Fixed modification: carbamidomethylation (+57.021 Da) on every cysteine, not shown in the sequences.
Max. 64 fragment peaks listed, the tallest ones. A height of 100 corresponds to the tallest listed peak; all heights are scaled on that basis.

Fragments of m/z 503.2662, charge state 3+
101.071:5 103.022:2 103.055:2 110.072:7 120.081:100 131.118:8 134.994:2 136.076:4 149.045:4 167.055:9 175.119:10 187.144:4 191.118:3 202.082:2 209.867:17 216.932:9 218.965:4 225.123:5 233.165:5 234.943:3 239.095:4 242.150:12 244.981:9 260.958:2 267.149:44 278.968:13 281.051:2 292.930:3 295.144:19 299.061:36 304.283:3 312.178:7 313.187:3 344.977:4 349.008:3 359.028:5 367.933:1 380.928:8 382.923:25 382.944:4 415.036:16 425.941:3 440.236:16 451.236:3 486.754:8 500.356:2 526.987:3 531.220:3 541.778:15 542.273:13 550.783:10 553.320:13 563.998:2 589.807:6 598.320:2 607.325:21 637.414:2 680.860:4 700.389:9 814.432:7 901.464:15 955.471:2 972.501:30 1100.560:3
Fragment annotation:
m/z 175.12: y1 +R
m/z 312.18: y2 +H
m/z 440.24: y3 +Q
m/z 553.32: y4 +I
m/z 700.39: y5 +F
m/z 814.43: y6 +N
m/z 901.46: y7 +S
m/z 451.24: y7²⁺
m/z 972.50: y8 +A
m/z 486.75: y8²⁺
m/z 1100.56: y9 +Q
m/z 550.78: y9²⁺
m/z 680.86: y11²⁺ +FL
m/z 295.14: b2 +FF
m/z 607.33: b5 +LQA
m/z 955.47: b8 +SNF
m/z 541.78: y9-H2O²⁺
m/z 542.27: y9-NH3²⁺
m/z 598.32: y10-H2O²⁺
m/z 267.15: a2
m/z 202.08: internal SN
m/z 242.15: internal LQ
m/z 313.19: internal LQA
m/z 101.07: imm(Q)
m/z 110.07: imm(H)
m/z 120.08: imm(F)
Suggested sequence: FFLQASNFIQHR
Posterior probability: 99%
Modifications: none; Intensity explained: 61%; Bond coverage: 11 of 11; From protein: Zinc finger protein with KRAB and SCAN domains 5 (ZKSCAN5, Q9Y2L8); Species: Homo sapiens; Precursor neutral mass: 1506.777 Da; Order not fixed by the main ion series: none

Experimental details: The origin of the sample is Homo sapiens. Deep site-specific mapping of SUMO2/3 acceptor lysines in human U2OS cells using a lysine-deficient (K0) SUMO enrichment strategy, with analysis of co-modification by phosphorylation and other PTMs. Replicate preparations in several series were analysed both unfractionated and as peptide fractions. Sample conditions: strain: U2OS; material: cells; method: Q Exactive HF. The sample was digested using trypsin. Fragmentation was carried out by HCD.